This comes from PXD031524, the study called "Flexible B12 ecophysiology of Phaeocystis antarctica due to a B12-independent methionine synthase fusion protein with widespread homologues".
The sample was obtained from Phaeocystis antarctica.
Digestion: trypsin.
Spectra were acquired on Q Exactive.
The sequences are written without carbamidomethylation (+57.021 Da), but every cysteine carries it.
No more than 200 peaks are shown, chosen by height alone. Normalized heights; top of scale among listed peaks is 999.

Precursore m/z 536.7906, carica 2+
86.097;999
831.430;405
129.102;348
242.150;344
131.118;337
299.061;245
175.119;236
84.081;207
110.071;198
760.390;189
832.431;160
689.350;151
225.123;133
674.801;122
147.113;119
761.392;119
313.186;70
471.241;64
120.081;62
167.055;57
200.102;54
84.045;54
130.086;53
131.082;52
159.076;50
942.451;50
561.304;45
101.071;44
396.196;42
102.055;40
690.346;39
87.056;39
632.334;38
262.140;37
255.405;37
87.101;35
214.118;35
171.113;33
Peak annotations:
y1	175.119
y5	561.304
y6	632.334
y7	689.350
y8	760.390
y9	831.430
b2	242.150
b3	313.186
y10-NH3	942.451
y10-H2O^2+	471.241
b2-NH3	225.123
internal AS-CO	131.082
internal AS	159.076
internal AV	171.113
internal QA	200.102
immonium E-H2O	84.045
immonium L/I	86.097
immonium Q	101.071
immonium E	102.055
immonium L/I isotope	87.101
y8 isotope	761.392
y9 isotope	832.431
Match: LQAAGASAVER 99%
PTMs: none; Formula: C44H77N15O16; Calculated mass: 1071.5673 Da; Intensity explained: 63%; Backbone bonds with an ion: 6 of 10; Taxon: Phaeocystis antarctica; Neutral mass: 1071.567 Da; Stretches of unproven order: L1-Q2, S7-E10